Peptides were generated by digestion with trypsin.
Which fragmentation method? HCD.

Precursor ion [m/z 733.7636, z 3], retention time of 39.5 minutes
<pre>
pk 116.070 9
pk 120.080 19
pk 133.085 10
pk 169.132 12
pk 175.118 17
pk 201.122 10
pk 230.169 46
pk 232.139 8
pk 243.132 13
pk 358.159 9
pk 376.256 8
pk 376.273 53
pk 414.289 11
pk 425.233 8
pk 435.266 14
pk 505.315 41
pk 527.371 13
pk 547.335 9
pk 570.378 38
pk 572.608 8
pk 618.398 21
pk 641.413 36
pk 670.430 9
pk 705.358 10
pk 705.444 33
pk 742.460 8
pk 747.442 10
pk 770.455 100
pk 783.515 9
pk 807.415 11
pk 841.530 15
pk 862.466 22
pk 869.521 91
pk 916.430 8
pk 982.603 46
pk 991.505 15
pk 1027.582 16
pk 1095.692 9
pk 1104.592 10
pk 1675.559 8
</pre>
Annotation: 230.169 is whole tag; 243.132 is int(LE); 358.159 is int(LED); 376.273 is y1; 414.289 is b2; 505.315 is y2; 527.371 is b3; 618.398 is y3; 641.413 is b4; 742.460 is a5; 747.442 is y4; 770.455 is b5; 841.530 is a6; 862.466 is y5; 869.521 is b6; 982.603 is b7; 991.505 is y6; 1095.692 is b8; 1104.592 is y7
Best candidate: (tmt)-ALLNEVIILEDELEK(tmt)
Assignment confidence: secure
Modified residues: a TMT 6/10/11-plex tag on the N-terminus and a TMT 6/10/11-plex tag on K15 | Formula: C94[13C]8H173N19[15N]2O31 | Calculated monoisotopic mass: 2198.2815 Da | Precursor neutral mass: 2198.269 Da | Order not fixed by the main ion series: A1-L2